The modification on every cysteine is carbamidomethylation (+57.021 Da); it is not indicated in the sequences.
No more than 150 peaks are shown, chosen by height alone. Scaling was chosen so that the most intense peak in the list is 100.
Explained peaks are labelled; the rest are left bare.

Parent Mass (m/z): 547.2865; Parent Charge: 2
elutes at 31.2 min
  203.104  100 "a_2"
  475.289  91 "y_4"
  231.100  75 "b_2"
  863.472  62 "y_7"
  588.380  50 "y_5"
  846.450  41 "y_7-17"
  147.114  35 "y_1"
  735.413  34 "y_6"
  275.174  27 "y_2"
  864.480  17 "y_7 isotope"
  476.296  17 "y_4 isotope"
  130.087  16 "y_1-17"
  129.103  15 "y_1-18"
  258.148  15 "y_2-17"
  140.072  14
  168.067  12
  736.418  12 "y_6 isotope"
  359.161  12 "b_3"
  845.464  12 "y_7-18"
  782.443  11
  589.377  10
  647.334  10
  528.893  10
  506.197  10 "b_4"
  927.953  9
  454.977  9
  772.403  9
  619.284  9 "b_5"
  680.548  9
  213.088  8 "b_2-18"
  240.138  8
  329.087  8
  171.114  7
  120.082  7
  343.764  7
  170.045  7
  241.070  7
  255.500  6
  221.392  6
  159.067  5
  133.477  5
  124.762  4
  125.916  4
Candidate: TEQM[Oxidation]ISIQK (firm)
PTMs: oxidation on M4 | Monoisotopic mass: 1092.5485 Da | Mass error: +9.1 ppm | Share of listed intensity explained: 78% | Protein match: Ephexin-1 (NGEF, Q8N5V2) | Residues: 464-472 | Species: Homo sapiens

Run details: In terms of species, the sample is from Homo sapiens. Proteins were cut into peptides with trypsin. The method of fragmentation was HCD.